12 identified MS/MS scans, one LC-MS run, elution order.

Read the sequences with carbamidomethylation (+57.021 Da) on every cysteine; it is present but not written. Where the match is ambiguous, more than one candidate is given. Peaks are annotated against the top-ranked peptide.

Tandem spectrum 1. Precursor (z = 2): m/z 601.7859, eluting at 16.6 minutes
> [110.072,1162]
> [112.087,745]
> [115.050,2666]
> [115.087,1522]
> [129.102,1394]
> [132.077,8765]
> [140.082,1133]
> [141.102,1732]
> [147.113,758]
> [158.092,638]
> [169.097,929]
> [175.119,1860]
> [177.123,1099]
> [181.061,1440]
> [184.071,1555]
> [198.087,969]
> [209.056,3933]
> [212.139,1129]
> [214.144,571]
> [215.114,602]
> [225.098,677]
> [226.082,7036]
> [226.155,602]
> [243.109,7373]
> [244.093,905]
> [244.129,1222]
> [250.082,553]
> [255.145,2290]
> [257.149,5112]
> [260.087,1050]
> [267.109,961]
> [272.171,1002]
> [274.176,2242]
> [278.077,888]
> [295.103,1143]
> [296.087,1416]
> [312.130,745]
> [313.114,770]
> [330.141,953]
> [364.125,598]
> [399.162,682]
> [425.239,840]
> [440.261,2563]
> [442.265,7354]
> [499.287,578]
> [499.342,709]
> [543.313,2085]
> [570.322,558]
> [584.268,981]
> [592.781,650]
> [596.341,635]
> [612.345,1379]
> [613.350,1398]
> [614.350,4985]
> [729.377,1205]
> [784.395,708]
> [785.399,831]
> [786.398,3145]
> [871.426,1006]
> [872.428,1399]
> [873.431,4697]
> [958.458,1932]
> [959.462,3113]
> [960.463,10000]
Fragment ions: y1 175.12 | y2 272.17 | y4 440.26 | y6 612.35 | y8 784.40 | y9 871.43 | y10 958.46 | b2 243.11 | b3 330.14 | y1-NH3 158.09 | y2-NH3 255.15 | b2-H2O 225.10 | b2-NH3 226.08 | b3-H2O 312.13 | b3-NH3 313.11 | b4-H2O 399.16 | a2 215.11 | internal-GDA 244.09 | internal-SGD 260.09 | imm R-NH3 112.09 | y6 iso1 613.35 | y6 iso2 614.35 | y8 iso1 785.40 | y8 iso2 786.40 | y9 iso1 872.43 | y9 iso2 873.43 | y10 iso1 959.46 | y10 iso2 960.46
Top hit: NQSSGDATPAPR via the M+2 peak 99%

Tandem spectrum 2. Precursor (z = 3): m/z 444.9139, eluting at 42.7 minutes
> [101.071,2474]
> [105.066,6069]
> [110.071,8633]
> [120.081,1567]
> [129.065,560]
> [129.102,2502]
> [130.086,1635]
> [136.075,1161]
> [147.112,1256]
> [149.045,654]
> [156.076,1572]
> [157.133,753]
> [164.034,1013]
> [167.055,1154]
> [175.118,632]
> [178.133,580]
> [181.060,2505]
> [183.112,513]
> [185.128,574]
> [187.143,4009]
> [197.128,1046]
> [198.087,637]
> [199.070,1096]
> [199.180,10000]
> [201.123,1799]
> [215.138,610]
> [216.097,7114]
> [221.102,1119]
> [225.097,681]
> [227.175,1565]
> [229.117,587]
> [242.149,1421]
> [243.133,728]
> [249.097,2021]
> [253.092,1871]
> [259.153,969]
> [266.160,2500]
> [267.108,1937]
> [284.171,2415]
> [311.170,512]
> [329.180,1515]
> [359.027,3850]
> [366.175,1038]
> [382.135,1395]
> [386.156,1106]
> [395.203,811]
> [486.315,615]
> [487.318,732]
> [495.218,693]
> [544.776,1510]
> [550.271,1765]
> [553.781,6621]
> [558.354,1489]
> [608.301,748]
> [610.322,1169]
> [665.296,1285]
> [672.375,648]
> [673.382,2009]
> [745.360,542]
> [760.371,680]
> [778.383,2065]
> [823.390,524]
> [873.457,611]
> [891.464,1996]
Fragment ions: y1 147.11 | y2 284.17 | y4 550.27 | y5 665.30 | y6 778.38 | y7 891.46 | y9^2 553.78 | y10^2 610.32 | b2 227.18 | y1-H2O 129.10 | y1-NH3 130.09 | y2-H2O 266.16 | y3-H2O 395.20 | y6-H2O 760.37 | y7-H2O 873.46 | y9-H2O^2 544.78 | a2 199.18 | internal-ISQ-H2O 311.17 | internal-ISQ 329.18 | internal-LDH 366.18 | internal-DHE 382.14 | internal-LDHE 495.22 | imm Q 101.07 | imm H 110.07
Top hit: LISQLLDHEHK 99%

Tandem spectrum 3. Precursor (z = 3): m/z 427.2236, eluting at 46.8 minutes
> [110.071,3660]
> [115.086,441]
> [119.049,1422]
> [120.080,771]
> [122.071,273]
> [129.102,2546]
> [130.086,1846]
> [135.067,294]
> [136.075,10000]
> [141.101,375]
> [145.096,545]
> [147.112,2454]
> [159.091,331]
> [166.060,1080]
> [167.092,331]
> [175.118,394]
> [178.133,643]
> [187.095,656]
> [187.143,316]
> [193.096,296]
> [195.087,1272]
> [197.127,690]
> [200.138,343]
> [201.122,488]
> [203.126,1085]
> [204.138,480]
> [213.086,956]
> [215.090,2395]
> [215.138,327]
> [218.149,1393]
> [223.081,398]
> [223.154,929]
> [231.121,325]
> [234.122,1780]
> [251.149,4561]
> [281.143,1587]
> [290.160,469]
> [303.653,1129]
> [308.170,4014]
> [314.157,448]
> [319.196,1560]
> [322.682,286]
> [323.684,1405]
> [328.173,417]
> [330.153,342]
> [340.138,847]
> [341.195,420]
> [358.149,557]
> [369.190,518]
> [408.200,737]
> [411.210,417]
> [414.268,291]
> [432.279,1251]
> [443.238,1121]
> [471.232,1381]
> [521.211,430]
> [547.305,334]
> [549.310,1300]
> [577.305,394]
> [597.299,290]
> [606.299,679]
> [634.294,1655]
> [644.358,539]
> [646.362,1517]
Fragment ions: y1 147.11 | y2 218.15 | y3 319.20 | y4 432.28 | y5 547.31 | y6 644.36 | y6^2 322.68 | b2 251.15 | b3 308.17 | b4 471.23 | b5 634.29 | y1-H2O 129.10 | y1-NH3 130.09 | y2-H2O 200.14 | y2-NH3 201.12 | y4-H2O 414.27 | b3-H2O 290.16 | a2 223.15 | a4 443.24 | a5 606.30 | internal-HG-CO 167.09 | internal-LT-CO 187.14 | internal-HG 195.09 | internal-LT-H2O 197.13 | internal-PD 213.09 | internal-LT 215.14 | internal-HGY 358.15 | internal-HGYY 521.21 | imm H 110.07 | imm Y 136.08
Top hit: LHGYYPDLTAK via the M+2 peak 99%

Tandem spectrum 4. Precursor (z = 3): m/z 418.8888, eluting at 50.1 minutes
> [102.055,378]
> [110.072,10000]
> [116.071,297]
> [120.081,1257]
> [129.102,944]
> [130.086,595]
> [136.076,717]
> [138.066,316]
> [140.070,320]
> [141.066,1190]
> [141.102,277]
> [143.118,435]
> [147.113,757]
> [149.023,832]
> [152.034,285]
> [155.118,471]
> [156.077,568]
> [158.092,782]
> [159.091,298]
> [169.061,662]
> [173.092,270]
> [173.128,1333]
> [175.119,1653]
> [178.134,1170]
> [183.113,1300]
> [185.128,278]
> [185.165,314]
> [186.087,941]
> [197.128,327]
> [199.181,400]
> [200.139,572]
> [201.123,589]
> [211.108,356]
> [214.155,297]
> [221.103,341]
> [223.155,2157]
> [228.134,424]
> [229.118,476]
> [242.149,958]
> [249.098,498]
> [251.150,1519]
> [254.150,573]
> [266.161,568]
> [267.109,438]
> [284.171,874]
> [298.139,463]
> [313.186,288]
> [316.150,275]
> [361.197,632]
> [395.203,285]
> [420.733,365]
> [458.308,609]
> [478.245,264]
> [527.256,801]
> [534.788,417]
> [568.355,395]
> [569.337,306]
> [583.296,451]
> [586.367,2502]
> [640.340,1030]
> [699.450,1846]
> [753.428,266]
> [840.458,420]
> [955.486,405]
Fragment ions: y1 147.11 | y2 284.17 | y4 527.26 | y5 640.34 | y6 753.43 | y7 840.46 | y7^2 420.73 | y8 955.49 | y8^2 478.25 | y9^2 534.79 | b2 186.09 | y1-H2O 129.10 | y1-NH3 130.09 | y2-H2O 266.16 | y3-H2O 395.20 | y10-NH3^2 583.30 | b2-NH3 169.06 | a2 158.09 | internal-LDS-H2O 298.14 | internal-LDS 316.15 | imm E 102.06 | imm H 110.07
Top hit: ANLDSLLNEHK via the M+1 peak 99%

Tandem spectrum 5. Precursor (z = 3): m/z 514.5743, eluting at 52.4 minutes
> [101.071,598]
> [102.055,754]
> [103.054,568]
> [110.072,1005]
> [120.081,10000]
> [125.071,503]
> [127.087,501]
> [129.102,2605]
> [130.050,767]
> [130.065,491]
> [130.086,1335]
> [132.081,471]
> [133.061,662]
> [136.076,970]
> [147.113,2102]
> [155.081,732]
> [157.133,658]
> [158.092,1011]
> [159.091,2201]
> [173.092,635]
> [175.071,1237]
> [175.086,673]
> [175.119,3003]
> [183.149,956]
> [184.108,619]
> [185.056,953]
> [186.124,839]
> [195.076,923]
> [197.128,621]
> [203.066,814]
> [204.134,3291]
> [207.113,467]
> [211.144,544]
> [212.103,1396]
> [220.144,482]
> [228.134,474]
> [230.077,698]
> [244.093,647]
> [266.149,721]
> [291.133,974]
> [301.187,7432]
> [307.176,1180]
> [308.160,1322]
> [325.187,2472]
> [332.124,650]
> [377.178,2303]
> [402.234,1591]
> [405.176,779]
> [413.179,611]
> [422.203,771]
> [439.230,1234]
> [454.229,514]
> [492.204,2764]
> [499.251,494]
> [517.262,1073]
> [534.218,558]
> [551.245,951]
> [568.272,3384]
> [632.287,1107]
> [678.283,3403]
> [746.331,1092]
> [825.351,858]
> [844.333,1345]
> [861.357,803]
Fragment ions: y1 147.11 | y2 204.13 | y3 301.19 | y4 402.23 | y5 517.26 | y6 632.29 | y7 746.33 | y8 861.36 | b2 212.10 | b3 325.19 | b4 439.23 | b5 568.27 | y1-H2O 129.10 | y1-NH3 130.09 | y2-H2O 186.12 | y5-H2O 499.25 | y8-NH3 844.33 | b2-NH3 195.08 | b3-H2O 307.18 | b3-NH3 308.16 | b4-NH3 422.20 | b5-NH3 551.25 | a2 184.11 | internal-PG-CO 127.09 | internal-PG 155.08 | internal-PL-CO 183.15 | internal-PL 211.14 | internal-LN 228.13 | internal-DN 230.08 | internal-NE 244.09 | internal-PLNE 454.23 | imm E 102.06
Top hit: NPLNELDNDDTPGK 99%

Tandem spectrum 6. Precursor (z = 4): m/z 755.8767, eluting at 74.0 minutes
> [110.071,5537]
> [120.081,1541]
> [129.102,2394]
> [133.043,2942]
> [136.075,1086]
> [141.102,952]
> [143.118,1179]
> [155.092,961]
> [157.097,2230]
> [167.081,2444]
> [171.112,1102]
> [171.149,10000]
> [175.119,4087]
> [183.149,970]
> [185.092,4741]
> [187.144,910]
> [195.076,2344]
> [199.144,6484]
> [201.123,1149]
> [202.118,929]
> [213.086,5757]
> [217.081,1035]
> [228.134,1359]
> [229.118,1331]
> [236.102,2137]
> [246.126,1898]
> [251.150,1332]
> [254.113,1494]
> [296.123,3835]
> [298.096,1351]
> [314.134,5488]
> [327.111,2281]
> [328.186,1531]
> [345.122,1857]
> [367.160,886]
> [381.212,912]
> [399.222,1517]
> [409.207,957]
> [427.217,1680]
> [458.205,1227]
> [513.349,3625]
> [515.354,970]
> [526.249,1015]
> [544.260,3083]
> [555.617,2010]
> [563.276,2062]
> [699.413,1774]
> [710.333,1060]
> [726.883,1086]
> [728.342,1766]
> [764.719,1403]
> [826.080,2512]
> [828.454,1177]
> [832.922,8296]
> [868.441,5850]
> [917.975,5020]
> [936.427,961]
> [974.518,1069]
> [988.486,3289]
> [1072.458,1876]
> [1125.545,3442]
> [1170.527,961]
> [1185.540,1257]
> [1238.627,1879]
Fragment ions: y1 175.12 | y4 513.35 | y6 699.41 | y7 828.45 | y8 988.49 | y9 1125.55 | y9^2 563.28 | y10 1238.63 | y12^2 726.88 | y14^2 832.92 | y14^3 555.62 | y15^2 868.44 | y16^2 917.98 | y17^2 974.52 | y20^3 764.72 | y22^3 826.08 | b2 199.14 | b3 328.19 | b5 544.26 | b7 728.34 | b10 1072.46 | b11 1185.54 | b5-H2O 526.25 | b7-H2O 710.33 | a2 171.15 | internal-VA-CO 143.12 | internal-PS-CO 157.10 | internal-PS-H2O 167.08 | internal-VA 171.11 | internal-PS 185.09 | internal-VE-CO 201.12 | internal-DP 213.09 | internal-TD 217.08 | internal-VE 229.12 | internal-IH 251.15 | internal-TDP-H2O 296.12 | internal-HC 298.10 | internal-TDP 314.13 | internal-PSC-H2O 327.11 | internal-PSC 345.12 | internal-PDTI 427.22 | internal-PSCI 458.21 | imm H 110.07 | imm C(cam) 133.04
Top hit: VVETDPSPSCIVAPDTIIHCEGEPIKR via the M+1 peak 99%

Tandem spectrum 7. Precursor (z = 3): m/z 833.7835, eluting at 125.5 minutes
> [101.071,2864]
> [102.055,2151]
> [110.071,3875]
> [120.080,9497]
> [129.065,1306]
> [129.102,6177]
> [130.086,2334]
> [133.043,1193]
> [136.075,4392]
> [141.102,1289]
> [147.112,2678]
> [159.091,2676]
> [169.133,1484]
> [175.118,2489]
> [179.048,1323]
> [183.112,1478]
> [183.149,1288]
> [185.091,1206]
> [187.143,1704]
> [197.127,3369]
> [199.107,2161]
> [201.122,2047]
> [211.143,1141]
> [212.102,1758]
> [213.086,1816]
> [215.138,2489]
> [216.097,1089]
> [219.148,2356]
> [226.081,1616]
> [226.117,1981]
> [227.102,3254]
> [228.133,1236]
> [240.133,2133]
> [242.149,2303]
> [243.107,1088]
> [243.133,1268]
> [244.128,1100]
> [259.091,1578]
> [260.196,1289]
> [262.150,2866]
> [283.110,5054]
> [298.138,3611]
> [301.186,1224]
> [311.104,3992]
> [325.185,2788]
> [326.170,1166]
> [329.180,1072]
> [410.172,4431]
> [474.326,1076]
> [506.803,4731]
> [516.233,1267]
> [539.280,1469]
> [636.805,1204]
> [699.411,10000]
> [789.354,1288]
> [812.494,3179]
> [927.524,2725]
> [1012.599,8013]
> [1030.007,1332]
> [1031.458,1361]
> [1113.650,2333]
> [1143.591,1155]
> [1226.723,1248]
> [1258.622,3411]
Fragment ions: y1 147.11 | y2 260.20 | y3^2 187.14 | y4 474.33 | y9 1012.60 | y9^2 506.80 | y10 1113.65 | y11 1226.72 | b2 244.13 | b7 789.35 | b9 1031.46 | b9^2 516.23 | b11^2 636.81 | y1-H2O 129.10 | y1-NH3 130.09 | b2-H2O 226.12 | b2-NH3 227.10 | internal-PEA 298.14 | internal-PEALQ 539.28 | imm Q 101.07 | imm E 102.06
Top hit: KDSSLEENQLQITPEALQTLIK via the M+1 peak 90%

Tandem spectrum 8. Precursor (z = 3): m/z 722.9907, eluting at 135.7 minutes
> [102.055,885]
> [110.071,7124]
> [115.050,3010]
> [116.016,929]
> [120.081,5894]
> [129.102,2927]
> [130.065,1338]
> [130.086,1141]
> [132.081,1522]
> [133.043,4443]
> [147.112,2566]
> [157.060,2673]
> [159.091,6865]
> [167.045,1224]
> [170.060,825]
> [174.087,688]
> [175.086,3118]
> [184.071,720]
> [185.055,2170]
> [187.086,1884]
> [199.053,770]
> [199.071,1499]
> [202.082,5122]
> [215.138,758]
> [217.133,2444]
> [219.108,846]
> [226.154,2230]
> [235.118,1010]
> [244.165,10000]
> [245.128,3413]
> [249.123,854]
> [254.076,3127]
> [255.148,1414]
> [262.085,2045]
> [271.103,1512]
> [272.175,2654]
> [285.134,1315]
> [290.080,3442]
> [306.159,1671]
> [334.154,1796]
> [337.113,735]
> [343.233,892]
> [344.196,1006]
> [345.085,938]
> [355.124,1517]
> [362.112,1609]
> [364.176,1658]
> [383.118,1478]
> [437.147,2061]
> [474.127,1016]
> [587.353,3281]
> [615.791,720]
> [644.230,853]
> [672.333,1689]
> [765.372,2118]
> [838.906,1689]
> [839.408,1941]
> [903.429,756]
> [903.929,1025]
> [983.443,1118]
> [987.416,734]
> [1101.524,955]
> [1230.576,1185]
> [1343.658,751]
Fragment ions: y1 147.11 | y2 244.17 | y3 343.23 | y5 587.35 | y9 1101.52 | y10 1230.58 | y10^2 615.79 | y11 1343.66 | y11^2 672.33 | y12^2 765.37 | y13^2 838.91 | y14^2 903.43 | y15^2 983.44 | b2 202.08 | b3 362.11 | y1-H2O 129.10 | y1-NH3 130.09 | y2-H2O 226.15 | b2-H2O 184.07 | b2-NH3 185.06 | b3-NH3 345.09 | b4-NH3 474.13 | a2 174.09 | internal-PF-CO 217.13 | internal-HP 235.12 | internal-PF 245.13 | internal-CE-CO 262.09 | internal-FH 285.13 | internal-CE 290.08 | internal-FW-CO 306.16 | internal-FW 334.15 | internal-PFV 344.20 | internal-CEF 437.15 | imm E 102.06 | imm H 110.07 | imm F 120.08 | imm C(cam) 133.04 | imm W 159.09 | y13^2 iso1 839.41 | y14^2 iso1 903.93
Top hit: SNCEFWIEDDFHPFVPK 99%

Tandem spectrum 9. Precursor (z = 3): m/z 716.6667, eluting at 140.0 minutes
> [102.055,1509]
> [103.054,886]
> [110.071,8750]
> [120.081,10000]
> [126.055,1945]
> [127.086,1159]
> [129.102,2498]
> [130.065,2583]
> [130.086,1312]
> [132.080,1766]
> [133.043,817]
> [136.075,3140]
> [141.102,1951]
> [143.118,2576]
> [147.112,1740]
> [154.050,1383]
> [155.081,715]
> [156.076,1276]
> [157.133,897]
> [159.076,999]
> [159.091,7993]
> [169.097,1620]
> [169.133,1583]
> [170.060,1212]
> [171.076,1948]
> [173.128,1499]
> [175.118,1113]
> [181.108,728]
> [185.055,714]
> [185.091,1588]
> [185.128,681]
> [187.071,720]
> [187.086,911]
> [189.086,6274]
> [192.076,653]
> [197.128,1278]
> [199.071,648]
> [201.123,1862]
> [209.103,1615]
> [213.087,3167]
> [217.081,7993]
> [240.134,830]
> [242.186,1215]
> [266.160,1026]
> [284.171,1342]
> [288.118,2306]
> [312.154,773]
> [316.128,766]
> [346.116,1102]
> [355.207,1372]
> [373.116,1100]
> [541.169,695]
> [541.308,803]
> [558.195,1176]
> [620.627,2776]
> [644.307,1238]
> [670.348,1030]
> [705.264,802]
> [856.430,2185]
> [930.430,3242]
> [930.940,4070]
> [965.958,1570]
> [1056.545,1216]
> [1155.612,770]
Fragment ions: y1 147.11 | y2 284.17 | y3 355.21 | y5 541.31 | y6 670.35 | y7 856.43 | y9 1056.55 | y10 1155.61 | y16^2 930.43 | y16^3 620.63 | y17^2 965.96 | y17^3 644.31 | b2 217.08 | b3 288.12 | y1-H2O 129.10 | y1-NH3 130.09 | y2-H2O 266.16 | b2-H2O 199.07 | a2 189.09 | internal-AP-CO 141.10 | internal-AP 169.10 | internal-SL-CO 173.13 | internal-AH-CO 181.11 | internal-PD-CO 185.09 | internal-SL 201.12 | internal-AH 209.10 | internal-PD 213.09 | internal-WE 316.13 | internal-CNA 346.12 | internal-PDC 373.12 | internal-PDCNA 558.20 | internal-PDCNAF 705.26 | imm E 102.06 | imm H 110.07 | imm F 120.08 | imm C(cam) 133.04 | imm W 159.09 | y16^2 iso1 930.94
Top hit: SEAPDCNAFVSLWESVAHK via the M+1 peak 99%

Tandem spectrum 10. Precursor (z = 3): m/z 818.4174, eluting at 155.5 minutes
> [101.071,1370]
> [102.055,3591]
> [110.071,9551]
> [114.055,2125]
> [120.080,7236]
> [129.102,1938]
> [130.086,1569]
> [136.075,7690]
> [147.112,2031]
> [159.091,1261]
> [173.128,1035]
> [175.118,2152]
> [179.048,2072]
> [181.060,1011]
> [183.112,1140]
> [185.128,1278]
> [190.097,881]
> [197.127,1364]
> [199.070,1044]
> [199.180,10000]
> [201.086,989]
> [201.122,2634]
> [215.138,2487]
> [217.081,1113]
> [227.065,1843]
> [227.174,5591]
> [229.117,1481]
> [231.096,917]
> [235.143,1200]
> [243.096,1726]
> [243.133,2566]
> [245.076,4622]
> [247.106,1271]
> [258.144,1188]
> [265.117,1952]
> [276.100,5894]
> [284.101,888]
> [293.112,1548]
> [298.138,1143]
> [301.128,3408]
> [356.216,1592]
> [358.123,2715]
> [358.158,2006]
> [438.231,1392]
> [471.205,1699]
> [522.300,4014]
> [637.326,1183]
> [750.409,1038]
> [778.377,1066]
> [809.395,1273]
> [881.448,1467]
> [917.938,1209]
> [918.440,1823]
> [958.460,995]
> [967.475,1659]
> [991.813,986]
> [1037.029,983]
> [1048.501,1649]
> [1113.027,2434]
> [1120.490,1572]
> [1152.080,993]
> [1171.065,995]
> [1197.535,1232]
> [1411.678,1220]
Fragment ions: y1 175.12 | y4 522.30 | y5 637.33 | y6 750.41 | y7 881.45 | y18^2 1048.50 | y19^2 1113.03 | b2 227.17 | b3 356.22 | y17-NH3^2 958.46 | a2 199.18 | imm E 102.06 | imm H 110.07 | imm F 120.08 | imm Y 136.08
Top hit: ILEYVTANHGLTEEMLDSLFR via the M+2 peak 90%

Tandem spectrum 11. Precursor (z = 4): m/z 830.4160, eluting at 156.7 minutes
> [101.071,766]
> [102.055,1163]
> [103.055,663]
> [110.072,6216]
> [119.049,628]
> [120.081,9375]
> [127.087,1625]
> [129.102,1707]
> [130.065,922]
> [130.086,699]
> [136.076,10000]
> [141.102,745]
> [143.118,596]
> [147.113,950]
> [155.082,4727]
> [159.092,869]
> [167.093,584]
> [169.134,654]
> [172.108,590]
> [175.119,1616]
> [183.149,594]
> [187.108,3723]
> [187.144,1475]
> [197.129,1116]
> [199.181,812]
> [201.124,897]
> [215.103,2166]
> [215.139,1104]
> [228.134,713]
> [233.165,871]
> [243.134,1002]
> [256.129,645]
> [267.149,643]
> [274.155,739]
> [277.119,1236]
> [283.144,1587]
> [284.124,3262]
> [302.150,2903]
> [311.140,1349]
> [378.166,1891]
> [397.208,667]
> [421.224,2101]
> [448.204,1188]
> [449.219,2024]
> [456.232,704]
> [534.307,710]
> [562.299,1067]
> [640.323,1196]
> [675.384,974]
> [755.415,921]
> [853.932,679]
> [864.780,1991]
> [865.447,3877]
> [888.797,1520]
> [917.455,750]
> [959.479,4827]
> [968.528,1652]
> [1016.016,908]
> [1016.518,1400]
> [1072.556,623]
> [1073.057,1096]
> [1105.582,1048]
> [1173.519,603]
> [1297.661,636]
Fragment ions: y1 175.12 | y4 456.23 | y7 755.42 | y10 968.53 | y11 1105.58 | y19^2 959.48 | y20^2 1016.02 | y21^2 1072.56 | y25^3 864.78 | b2 215.10 | b3 378.17 | b10 1173.52 | a2 187.11 | internal-PG-CO 127.09 | internal-PG 155.08 | internal-SL 201.12 | internal-EI-CO 215.14 | internal-EI 243.13 | internal-FE 277.12 | internal-YF-CO 283.14 | internal-PGE 284.12 | internal-PGF 302.15 | internal-YF 311.14 | internal-LPGE 397.21 | internal-PGFF 449.22 | internal-PGFFI 562.30 | internal-PGFFIL 675.38 | imm E 102.06 | imm H 110.07 | imm F 120.08 | imm Y 136.08 | y20^2 iso1 1016.52 | y21^2 iso1 1073.06
Top hit: DVYFEAPGFFILPGEIESAEHGGVSLVSGHR via the M+2 peak 90%

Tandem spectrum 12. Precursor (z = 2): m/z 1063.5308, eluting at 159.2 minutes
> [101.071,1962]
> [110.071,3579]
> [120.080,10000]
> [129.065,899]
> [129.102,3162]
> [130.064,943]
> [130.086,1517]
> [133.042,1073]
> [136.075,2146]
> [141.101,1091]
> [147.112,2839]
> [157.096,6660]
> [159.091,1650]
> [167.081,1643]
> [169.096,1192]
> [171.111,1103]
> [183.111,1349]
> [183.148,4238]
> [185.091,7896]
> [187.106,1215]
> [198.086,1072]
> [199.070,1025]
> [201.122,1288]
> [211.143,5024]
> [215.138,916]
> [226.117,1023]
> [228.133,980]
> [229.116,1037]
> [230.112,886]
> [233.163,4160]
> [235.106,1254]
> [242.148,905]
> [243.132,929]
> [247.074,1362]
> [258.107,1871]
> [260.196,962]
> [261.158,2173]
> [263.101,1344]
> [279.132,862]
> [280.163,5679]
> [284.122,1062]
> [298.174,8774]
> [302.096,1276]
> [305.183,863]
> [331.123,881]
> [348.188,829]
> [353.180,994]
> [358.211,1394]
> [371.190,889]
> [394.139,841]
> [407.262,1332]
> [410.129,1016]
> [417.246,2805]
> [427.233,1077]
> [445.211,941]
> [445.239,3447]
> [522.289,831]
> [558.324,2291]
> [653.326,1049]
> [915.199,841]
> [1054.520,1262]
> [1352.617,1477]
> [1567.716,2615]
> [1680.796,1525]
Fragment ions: y1 147.11 | y2 260.20 | y3 407.26 | y4 522.29 | y5 653.33 | y11 1352.62 | y14 1567.72 | y15 1680.80 | b2 185.09 | b3 298.17 | b4 445.24 | b5 558.32 | y1-H2O 129.10 | y1-NH3 130.09 | b2-H2O 167.08 | b3-H2O 280.16 | b4-H2O 427.23 | a2 157.10 | a4 417.25 | precursor-NH3^2 1054.52 | internal-LG 171.11 | internal-PL-CO 183.15 | internal-PL 211.14 | internal-EL-CO 215.14 | internal-VQ 228.13 | internal-QE-CO 230.11 | internal-LF-CO 233.16 | internal-DF-CO 235.11 | internal-EL 243.13 | internal-MD 247.07 | internal-QE 258.11 | internal-LF 261.16 | internal-DF 263.10 | internal-ADD 302.10 | internal-GSAD 331.12 | internal-QEL-H2O 353.18 | internal-PLF 358.21 | internal-QEL 371.19 | internal-MDF 394.14 | imm Q 101.07 | imm F 120.08
Top hit: SPLFLGSADDVQELMDFIK via the M+1 peak 99%

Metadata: Taxonomy: Brugia malayi. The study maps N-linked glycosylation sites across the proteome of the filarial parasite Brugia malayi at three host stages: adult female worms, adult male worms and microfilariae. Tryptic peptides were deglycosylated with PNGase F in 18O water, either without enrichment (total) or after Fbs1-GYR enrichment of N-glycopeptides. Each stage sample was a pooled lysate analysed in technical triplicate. Conditions of this sample: material: microfilariae; time: microfilariae; treatment: PNGase F deglycosylation in 18O water; extract: total tryptic peptides (no enrichment). Protease used: trypsin. For these measurements the instrument was Q Exactive and fragmentation was done by HCD.